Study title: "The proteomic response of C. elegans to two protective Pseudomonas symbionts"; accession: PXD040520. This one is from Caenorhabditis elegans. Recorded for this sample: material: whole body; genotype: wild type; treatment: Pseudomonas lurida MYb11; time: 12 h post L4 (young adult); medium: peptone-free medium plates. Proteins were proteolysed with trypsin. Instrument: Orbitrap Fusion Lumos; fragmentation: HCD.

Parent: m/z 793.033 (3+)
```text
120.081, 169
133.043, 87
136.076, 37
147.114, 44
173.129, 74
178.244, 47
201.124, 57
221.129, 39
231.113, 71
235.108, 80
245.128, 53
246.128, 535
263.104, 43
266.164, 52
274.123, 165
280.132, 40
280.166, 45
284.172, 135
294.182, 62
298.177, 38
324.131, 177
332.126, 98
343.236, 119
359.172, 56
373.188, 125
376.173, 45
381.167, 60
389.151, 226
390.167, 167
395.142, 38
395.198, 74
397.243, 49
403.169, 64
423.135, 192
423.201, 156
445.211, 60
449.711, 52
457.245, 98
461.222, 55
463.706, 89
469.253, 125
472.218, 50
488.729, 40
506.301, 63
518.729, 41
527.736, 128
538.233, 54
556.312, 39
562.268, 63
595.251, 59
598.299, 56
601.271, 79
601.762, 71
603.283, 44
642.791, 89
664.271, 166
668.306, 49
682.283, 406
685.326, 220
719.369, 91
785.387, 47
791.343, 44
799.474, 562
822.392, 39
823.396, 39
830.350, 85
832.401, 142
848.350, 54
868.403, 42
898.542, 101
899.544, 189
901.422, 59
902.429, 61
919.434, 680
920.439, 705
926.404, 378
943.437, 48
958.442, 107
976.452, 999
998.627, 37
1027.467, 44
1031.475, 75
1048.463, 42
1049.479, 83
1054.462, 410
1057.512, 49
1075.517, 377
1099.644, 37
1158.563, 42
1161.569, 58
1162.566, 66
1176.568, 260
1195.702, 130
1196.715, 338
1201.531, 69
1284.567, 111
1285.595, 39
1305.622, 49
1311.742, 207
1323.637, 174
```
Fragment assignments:
120.081 imm F
147.114 y1
173.129 internal-TV-CO
201.124 internal-TV
235.108 internal-SF
245.128 internal-PF
266.164 y2-H2O
284.172 y2
324.131 b3
373.188 internal-PFQ
381.167 b8-H2O 2+
390.167 b8 2+
423.201 b4
463.706 b9 2+
469.253 y5
488.729 y10 2+
518.729 b10-H2O 2+
527.736 b10 2+
538.233 b5
595.251 b6
598.299 y6
601.271 b11 2+
642.791 b12-H2O 2+
664.271 b7-H2O
668.306 y7-NH3
682.283 b7
685.326 y7
832.401 y8
901.422 y9-H2O
902.429 y9-H2O 13C
919.434 y9
920.439 y18 2+
926.404 b9
958.442 y10-H2O
976.452 y10
1054.462 b10
1057.512 y11-H2O
1075.517 y11
1158.563 y12-H2O
1176.568 y12
1201.531 b11
1284.567 b12-H2O
1305.622 y13-H2O
1323.637 y13
Proposed sequence: DAHVN(+0.98)GSPFQFTVGSFSEGGAHK (prob. 99%)
Calculated monoisotopic mass: 2376.0771 Da; Explained intensity: 59%; Backbone bonds with an ion: 18 of 22; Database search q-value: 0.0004; Source protein: Calponin-homology (CH) domain-containing protein (fln-1, U4PBJ9); Organism: Caenorhabditis elegans; Neutral mass: 2376.077 Da; Order not shown by the fragments: D1-H3, G19-A21